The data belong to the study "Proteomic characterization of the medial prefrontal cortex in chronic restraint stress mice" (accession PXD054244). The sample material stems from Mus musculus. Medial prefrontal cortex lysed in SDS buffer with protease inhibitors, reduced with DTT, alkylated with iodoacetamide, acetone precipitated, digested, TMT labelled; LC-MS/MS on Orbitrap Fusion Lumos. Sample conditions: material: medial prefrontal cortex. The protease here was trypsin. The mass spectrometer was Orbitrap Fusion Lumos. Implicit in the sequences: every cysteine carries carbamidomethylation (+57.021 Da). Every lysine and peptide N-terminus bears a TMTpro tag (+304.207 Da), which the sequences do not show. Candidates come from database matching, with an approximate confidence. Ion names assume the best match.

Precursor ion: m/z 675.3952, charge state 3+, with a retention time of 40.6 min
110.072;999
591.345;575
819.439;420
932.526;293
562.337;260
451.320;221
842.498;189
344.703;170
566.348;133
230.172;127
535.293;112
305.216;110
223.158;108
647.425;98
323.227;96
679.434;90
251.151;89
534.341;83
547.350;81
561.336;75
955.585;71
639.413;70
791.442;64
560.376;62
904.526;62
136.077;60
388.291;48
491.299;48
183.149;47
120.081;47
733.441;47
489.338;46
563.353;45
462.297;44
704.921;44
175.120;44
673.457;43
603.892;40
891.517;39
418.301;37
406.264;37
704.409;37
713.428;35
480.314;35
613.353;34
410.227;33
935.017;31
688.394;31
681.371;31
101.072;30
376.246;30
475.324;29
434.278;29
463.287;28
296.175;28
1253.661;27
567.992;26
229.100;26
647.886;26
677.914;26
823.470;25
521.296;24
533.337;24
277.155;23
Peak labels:
y1 451.320
y2 566.348
y3 679.434
y4 842.498
y5 955.585
y10 3+ 521.296
b1 406.264
b2 463.287
b3 591.345
b4 688.394
b5 819.439
b6 932.526
b7 2+ 535.293
a3 563.353
a5 791.442
a6 904.526
IH-CO internal 223.158
PM internal 229.100
IH internal 251.151
IY internal 277.155
Q immonium 101.072
H immonium 110.072
Y immonium 136.077
cleaved tag 305.216
Match: TGQPMIHIYLDK
Posterior probability: 0.90
Mods: only the fixed ones
Matched intensity: 64%
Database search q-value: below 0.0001
From protein: RNA-binding protein EWS (Ewsr1, Q61545)
Location: 392-403
Species: Mus musculus
Order not fixed by the main ion series: none